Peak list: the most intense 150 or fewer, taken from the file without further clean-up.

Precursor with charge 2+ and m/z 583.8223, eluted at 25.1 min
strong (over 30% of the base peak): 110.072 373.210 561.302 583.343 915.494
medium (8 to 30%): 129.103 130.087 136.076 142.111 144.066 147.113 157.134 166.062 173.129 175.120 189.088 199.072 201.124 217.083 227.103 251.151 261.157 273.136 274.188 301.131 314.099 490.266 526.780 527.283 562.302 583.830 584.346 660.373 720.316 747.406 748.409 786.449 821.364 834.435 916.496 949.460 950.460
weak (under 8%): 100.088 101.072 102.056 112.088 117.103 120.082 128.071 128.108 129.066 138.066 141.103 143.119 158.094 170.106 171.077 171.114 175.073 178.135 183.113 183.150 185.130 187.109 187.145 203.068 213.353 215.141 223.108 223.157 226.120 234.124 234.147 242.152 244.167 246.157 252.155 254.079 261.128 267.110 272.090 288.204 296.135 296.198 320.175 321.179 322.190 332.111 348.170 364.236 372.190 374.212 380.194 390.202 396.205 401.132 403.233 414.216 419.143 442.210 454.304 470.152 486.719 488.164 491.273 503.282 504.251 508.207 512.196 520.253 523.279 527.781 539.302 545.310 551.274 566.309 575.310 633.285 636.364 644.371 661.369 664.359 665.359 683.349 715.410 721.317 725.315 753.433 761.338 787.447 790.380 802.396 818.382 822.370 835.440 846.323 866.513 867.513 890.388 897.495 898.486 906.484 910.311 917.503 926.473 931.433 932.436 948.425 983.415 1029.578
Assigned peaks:
102.056 → immonium E
110.072 → immonium H
129.103 → y1-18
130.087 → y1-17
136.076 → immonium Y
147.113 → y1
261.157 → y2
273.136 → a2
301.131 → b2
372.190 → y3-18
390.202 → y3
396.205 → b3-18
414.216 → b3
503.282 → y4
523.279 → a4
551.274 → b4
575.310 → precursor-17^2+
636.364 → a5
664.359 → b5
665.359 → b5 iso1
753.433 → y6
866.513 → y7
867.513 → y7 iso1
906.484 → b7
1029.578 → y8
Peptide: HYLHIIENK, high, 95%
Modifications: none; Theoretical neutral mass: 1165.6244 Da; Matched intensity: 16%; Protein match: Phenylalanine--tRNA ligase beta subunit (FARSB, Q9NSD9); Position in protein: 209-217; Taxon: Homo sapiens; Neutral mass: 1165.630 Da; Order not shown by the fragments: none

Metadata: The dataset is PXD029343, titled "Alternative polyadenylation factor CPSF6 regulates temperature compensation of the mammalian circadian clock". Derived from Homo sapiens. Recorded for this sample: strain: U-2 OS; material: cells. The proteins were cleaved with trypsin. Acquisition details: instrument Q Exactive HF, fragmentation HCD.